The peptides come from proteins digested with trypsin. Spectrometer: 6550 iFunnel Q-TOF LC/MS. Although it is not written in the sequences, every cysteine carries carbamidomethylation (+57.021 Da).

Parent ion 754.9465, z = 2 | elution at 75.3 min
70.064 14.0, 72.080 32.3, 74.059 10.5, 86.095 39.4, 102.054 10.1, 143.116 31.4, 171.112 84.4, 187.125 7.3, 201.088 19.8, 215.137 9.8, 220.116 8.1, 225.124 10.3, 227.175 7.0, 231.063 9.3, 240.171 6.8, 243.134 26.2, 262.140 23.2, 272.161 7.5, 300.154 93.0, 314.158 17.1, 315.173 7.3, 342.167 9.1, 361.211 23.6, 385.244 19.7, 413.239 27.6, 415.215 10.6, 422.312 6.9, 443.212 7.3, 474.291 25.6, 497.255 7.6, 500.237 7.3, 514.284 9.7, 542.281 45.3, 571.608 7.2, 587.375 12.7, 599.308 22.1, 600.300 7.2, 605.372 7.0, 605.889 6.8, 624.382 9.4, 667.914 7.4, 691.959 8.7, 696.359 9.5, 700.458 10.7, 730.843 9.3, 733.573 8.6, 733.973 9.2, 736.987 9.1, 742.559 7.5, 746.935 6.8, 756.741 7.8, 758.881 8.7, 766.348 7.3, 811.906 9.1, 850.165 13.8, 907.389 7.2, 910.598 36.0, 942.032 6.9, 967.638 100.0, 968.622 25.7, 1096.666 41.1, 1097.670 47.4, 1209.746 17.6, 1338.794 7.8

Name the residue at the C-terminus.
Lysine, written K.

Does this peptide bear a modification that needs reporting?
No modifications to list.

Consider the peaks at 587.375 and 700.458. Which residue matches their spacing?
The gap comes to 113.083. The residue that fits is leucine or isoleucine (L/I), residue mass 113.084.

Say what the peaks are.
70.064 = P immonium, 72.080 = V immonium, 86.095 = L/I immonium, 102.054 = E immonium, 143.116 = a2, 171.112 = b2, 201.088 = int(AE), 215.137 = int(EL-28), 225.124 = int(EL-18), 227.175 = int(LL), 243.134 = int(EL), 262.140 = y2, 272.161 = a3, 300.154 = b3, 361.211 = y3, 385.244 = a4, 413.239 = b4, 443.212 = int(AELE), 474.291 = y4, 514.284 = a5, 542.281 = b5, 587.375 = y5, 599.308 = b6, 605.372 = y11^2, 696.359 = b7, 700.458 = y6, 910.598 = y8, 1096.666 = y10, 1097.670 = y10 M+1, 1209.746 = y11, 1338.794 = y12

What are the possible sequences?
VAELEGPLLLLVDK (0.99)

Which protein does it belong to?
Chaperonin GroEL (groL, A0ABR6V974), residues 212 to 225.